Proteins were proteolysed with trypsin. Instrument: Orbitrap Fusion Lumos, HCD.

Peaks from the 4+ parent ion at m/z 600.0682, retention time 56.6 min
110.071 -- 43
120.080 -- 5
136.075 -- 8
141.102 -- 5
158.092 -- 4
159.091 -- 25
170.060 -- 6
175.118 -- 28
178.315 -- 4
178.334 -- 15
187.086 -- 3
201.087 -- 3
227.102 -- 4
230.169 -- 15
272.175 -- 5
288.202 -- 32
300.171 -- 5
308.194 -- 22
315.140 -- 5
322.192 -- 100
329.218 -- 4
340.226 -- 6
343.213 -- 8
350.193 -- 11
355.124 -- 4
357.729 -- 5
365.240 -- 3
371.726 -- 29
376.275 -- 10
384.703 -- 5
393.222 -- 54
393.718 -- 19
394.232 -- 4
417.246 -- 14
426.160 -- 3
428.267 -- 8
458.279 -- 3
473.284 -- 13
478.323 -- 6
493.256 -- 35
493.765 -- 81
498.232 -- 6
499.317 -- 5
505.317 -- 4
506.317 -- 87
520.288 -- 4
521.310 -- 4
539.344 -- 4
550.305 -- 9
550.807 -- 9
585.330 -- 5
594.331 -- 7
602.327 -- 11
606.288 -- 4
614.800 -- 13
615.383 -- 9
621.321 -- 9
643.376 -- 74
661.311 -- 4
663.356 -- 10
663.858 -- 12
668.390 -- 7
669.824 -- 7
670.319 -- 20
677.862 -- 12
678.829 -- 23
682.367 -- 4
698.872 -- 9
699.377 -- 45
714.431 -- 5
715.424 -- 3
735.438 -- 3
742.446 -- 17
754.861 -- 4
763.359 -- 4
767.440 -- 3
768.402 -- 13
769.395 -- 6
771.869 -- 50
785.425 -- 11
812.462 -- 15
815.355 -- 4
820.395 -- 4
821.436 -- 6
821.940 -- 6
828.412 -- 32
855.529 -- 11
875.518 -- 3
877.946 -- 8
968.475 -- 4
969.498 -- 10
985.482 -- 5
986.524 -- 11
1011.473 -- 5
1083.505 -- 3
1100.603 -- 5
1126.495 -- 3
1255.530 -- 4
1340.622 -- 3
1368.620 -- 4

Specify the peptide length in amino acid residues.
Its length is 17 residues.

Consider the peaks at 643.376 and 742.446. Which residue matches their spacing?
The gap comes to 99.070. The residue that fits is valine (V), residue mass 99.068.

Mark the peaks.
- 322.192: b3++
- 506.317: b2
- 643.376: b3
- 771.869: y12++
- 110.071: immonium H
- 493.256: y8++
- 828.412: y13++
- 288.202: y2
- 371.726: b4++
- 175.118: y1
- 159.091: immonium W
- 678.829: y11++
- 670.319: y11-NH3++
- 742.446: b4
- 230.169: intact tag
- 417.246: y3
- 768.402: y6-NH3
- 614.800: y10++
- 855.529: b5
- 785.425: y6
- 615.383: a3
- 136.075: immonium Y
- 428.267: b5++
- 877.946: y14++
- 669.824: y11-H2O++
- 478.323: a2
- 498.232: EPRD internal
- 300.171: LW internal
- 384.703: y6-NH3++
- 272.175: LW-CO internal
- 763.359: y12-NH3++
- 968.475: y8-NH3
- 521.310: b6++
- 227.102: EP internal
- 606.288: y10-NH3++
- 158.092: y1-NH3
- 365.240: a1
- 1083.505: y9-NH3
- 201.087: AE internal

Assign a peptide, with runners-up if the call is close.
(tmt)-YLHVLWQQDAEPRDELR
ID confidence: high, 99%
Other candidates: n/a
Probable co-eluting peptide: (tmt)-RLGEWDLPEAVQR (3+), giving y4 473.284, y5 602.327, y6 699.377, y7 812.462, b6 986.524